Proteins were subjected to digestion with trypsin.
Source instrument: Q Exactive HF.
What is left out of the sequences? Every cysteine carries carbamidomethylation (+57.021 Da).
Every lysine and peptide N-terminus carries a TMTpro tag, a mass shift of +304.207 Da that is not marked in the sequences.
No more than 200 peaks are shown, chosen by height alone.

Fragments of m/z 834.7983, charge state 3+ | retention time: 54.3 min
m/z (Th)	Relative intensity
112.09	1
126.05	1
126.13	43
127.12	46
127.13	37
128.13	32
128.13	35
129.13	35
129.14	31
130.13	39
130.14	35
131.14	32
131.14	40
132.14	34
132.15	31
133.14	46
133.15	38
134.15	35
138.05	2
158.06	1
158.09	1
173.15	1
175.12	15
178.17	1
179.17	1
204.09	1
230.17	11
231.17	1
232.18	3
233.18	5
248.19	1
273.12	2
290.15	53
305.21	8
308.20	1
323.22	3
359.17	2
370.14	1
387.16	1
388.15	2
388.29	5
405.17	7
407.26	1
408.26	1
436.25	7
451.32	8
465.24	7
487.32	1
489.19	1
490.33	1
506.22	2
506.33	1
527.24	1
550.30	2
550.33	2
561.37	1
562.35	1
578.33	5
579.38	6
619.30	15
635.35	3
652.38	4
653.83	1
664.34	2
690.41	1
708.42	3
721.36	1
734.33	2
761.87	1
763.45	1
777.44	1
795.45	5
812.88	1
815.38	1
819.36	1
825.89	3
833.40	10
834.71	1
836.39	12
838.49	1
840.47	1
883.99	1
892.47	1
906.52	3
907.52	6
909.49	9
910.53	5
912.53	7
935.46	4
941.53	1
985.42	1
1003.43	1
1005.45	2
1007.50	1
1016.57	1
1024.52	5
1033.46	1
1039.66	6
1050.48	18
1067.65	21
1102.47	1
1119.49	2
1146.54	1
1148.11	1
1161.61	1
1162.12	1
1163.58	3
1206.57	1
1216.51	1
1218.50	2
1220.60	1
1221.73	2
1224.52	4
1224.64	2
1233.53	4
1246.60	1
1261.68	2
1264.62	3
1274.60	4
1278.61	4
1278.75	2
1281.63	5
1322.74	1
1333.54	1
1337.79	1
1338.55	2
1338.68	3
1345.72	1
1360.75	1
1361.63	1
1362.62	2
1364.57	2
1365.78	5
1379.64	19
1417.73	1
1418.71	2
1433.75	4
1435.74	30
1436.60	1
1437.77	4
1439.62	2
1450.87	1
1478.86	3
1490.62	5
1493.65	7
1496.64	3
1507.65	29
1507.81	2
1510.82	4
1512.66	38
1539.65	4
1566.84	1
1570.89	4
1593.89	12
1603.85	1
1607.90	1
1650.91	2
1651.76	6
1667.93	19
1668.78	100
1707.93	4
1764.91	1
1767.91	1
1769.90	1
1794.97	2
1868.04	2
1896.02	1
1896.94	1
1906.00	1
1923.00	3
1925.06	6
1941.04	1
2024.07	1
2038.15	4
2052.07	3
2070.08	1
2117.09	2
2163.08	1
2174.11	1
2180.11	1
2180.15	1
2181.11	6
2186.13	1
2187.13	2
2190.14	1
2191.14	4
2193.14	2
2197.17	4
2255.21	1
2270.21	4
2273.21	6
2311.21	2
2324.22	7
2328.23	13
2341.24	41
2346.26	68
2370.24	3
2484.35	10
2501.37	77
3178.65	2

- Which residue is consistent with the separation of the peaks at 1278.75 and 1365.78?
  That is a gap of 87.03, so it matches serine (S) (residue mass 87.03).

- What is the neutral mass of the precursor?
  Applying (m/z − 1.00728) × 3 yields 2501.373 Da.

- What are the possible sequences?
    CIGKPGGSLDNSEQK | 0.99

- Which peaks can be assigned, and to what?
  reporter at 126.13; reporter at 127.12; reporter at 127.13; reporter at 128.13; reporter at 128.13; reporter at 129.13; reporter at 129.14; reporter at 130.13; reporter at 130.14; reporter at 131.14; reporter at 131.14; reporter at 132.14; reporter at 132.15; reporter at 133.14; reporter at 133.15; reporter at 134.15; cleaved tag at 305.21; y1 at 451.32; b1 at 465.24; a2 at 550.33; y2-H2O at 561.37; y2-NH3 at 562.35; b2 at 578.33; y2 at 579.38; b3 at 635.35; y3-H2O at 690.41; y3 at 708.42; y4-H2O at 777.44; y4 at 795.45; y5-NH3 at 892.47; y5 at 909.49; y6-NH3 at 1007.50; y6 at 1024.52; a4 at 1039.66; b4 at 1067.65; b6 at 1221.73; y8 at 1224.64; b7 at 1278.75; a8 at 1337.79; y10 at 1338.68; b8 at 1365.78; y11-H2O at 1417.73; y11-NH3 at 1418.71; y11 at 1435.74; a9 at 1450.87; b9 at 1478.86; b10 at 1593.89; b11 at 1707.93; b12 at 1794.97; y12 at 1868.04; b13-H2O at 1906.00; y13 at 1925.06; a14 at 2024.07; y14 at 2038.15; b14 at 2052.07

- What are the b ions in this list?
  b1, b2, b3, b4, b6, b7, b8, b9, b10, b11, b12 and b14.

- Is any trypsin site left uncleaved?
  Zero.

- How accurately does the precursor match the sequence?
  The calculated m/z equals 834.7983; accordingly, the error equals 0.0 ppm.

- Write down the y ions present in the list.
  y1, y2, y3, y4, y5, y6, y8, y10, y11, y12, y13 and y14.